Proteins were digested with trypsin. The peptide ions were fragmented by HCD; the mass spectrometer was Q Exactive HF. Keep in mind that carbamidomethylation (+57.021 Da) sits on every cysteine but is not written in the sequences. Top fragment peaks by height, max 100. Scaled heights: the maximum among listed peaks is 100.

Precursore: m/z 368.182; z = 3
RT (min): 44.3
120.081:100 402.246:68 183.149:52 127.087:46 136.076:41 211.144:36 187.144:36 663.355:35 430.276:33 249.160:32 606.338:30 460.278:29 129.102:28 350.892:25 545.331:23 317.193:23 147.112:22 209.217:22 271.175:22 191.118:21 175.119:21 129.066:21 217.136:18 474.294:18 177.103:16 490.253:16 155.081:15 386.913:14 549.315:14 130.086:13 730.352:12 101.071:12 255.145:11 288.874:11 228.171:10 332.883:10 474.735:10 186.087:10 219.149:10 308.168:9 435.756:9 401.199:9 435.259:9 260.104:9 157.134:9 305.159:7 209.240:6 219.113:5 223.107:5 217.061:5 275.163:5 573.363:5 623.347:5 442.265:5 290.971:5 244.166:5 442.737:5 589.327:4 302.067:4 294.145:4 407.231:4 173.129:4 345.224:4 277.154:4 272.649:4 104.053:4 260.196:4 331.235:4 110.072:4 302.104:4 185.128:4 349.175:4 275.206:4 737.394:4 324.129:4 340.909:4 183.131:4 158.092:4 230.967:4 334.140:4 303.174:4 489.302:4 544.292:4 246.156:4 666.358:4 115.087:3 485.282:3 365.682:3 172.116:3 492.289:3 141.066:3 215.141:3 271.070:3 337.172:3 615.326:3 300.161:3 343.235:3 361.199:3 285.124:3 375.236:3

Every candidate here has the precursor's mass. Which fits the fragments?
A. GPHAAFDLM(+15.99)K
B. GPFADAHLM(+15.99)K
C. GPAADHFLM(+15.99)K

Answer: B

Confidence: 0.99
Marked peaks: 120.08 = immonium F, 127.09 = a2, 129.10 = y1-H2O, 147.11 = y1, 155.08 = b2, 130.09 = y1-NH3, 730.35 = y6, 474.74 = y8 2+, 308.17 = y5 2+, 401.20 = y7 2+, 442.74 = y8-CH4SO 2+, 294.15 = y2, 407.23 = y3, 272.65 = y4 2+, 104.05 = immonium M, 110.07 = immonium H, 349.18 = y9 3+, 737.39 = y7-CH4SO, 324.13 = internal DAH, 334.14 = internal FAD, 544.29 = y4, 666.36 = y6-CH4SO, 365.68 = y6 2+, 615.33 = y5, 343.24 = y3-CH4SO